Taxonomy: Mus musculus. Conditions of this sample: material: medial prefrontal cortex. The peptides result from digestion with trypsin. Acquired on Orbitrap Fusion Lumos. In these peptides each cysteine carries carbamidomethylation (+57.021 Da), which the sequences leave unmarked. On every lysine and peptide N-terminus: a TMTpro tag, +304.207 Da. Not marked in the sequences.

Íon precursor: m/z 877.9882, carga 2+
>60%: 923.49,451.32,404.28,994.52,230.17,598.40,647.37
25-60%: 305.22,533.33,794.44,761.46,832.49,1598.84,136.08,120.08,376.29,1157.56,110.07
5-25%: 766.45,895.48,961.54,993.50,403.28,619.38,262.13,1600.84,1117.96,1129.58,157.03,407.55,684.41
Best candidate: VENFEAYFK
Reliability: confident
Chemical formula: C71[13C]14H125N13[15N]4O22
Precursor error: +4.7 ppm
Bond coverage: 8 of 8
Protein: Receptor-type tyrosine-protein phosphatase eta (Ptprj, Q64455)
Protein's organism: Mus musculus
Observed mass: 1753.962 Da
Order not shown by the fragments: none
Assigned peaks: y1 = 451.32, y2 = 598.40, y3 = 761.46, y4 = 832.49, y5 = 961.54, b1 = 404.28, b2 = 533.33, b3 = 647.37, b4 = 794.44, b5 = 923.49, b6 = 994.52, b7 = 1157.56, a1 = 376.29, a3 = 619.38, a4 = 766.45, immonium F = 120.08, immonium Y = 136.08, whole tag = 305.22